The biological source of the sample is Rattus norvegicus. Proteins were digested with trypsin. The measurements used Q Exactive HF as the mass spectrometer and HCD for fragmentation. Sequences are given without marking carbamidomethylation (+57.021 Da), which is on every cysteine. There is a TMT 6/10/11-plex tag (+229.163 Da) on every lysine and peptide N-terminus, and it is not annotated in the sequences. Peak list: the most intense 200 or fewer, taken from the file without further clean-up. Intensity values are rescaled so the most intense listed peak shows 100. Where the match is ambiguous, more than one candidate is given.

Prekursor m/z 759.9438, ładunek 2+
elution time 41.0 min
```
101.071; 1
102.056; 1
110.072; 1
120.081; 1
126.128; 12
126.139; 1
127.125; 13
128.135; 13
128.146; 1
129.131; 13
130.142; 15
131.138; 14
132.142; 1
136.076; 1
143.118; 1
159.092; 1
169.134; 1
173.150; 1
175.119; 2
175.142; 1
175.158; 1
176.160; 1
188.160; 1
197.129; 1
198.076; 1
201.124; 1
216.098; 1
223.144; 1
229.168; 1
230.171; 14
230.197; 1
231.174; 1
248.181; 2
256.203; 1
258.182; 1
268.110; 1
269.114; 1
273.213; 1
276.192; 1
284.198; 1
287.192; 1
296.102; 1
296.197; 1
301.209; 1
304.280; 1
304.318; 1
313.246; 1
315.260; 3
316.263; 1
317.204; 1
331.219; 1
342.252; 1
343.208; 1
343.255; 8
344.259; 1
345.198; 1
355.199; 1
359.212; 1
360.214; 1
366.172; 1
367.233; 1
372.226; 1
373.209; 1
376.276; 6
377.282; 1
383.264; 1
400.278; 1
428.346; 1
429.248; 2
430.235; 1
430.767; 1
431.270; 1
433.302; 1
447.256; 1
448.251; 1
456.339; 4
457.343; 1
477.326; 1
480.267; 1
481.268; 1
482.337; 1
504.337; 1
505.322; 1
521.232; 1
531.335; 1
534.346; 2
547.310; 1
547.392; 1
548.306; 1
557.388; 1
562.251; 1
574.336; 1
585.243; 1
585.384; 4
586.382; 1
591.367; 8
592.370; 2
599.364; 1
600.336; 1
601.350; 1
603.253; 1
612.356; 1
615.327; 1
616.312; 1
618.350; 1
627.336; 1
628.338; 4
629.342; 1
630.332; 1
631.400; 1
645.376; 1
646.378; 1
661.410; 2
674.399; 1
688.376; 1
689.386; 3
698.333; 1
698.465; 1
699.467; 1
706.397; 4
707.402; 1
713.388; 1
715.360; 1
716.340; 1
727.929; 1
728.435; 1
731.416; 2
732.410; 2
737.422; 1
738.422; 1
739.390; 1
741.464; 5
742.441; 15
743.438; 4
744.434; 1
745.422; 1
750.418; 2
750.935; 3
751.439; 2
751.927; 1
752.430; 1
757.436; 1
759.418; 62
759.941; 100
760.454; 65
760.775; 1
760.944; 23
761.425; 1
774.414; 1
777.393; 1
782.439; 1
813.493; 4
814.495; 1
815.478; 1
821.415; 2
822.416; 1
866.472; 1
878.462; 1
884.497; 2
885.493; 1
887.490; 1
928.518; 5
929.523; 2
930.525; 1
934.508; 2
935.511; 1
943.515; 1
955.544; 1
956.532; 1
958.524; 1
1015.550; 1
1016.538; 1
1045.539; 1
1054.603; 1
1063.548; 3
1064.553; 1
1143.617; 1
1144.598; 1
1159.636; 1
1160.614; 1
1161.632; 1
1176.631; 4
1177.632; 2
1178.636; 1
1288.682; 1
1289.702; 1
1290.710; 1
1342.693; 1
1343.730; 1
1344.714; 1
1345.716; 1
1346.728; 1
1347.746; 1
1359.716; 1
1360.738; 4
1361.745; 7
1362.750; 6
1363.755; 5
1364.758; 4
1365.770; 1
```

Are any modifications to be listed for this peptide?
Negative.

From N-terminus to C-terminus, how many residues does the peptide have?
Length: 9 residues.

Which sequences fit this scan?
LIELDDSQK
Est. probability: 99%
Competing matches: none

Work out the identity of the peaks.
ion	m/z
y1	376.276
y2	504.337
y3	591.367
y4	706.397
y5	821.415
y6	934.508
y7	1063.548
y8	1176.631
b1	343.255
b2	456.339
b3	585.384
b4	698.465
b5	813.493
b6	928.518
b7	1015.550
b8	1143.617
y3-NH3	574.336
y4-H2O	688.376
y7-H2O	1045.539
a1	315.260
a2	428.346
a3	557.388
parent-H2O 2+	750.935
parent 2+	759.941
immonium Q	101.071
immonium E	102.056
intact tag	230.171
tag reporter	126.128
tag reporter	127.125
tag reporter	128.135
tag reporter	129.131
tag reporter	130.142
tag reporter	131.138
tag reporter M+1	132.142
intact tag M+1	231.174
a1 M+1	316.263
b1 M+1	344.259
y1 M+1	377.282
b2 M+1	457.343
b3 M+1	586.382
y3 M+1	592.370
b4 M+1	699.467
y4 M+1	707.402
parent-H2O 2+ M+1	751.439
b5 M+1	814.495
y5 M+1	822.416
b6 M+1	929.523
b6 M+2	930.525
y6 M+1	935.511
y7 M+1	1064.553
y8 M+1	1177.632
y8 M+2	1178.636
Likely interfering peptide: GLCAIAQAESLR, 2+, precursor 759.42. Ions: y1 175.119, b2 400.278, b5 744.434, y7 774.414, y8 887.490, b11 1343.730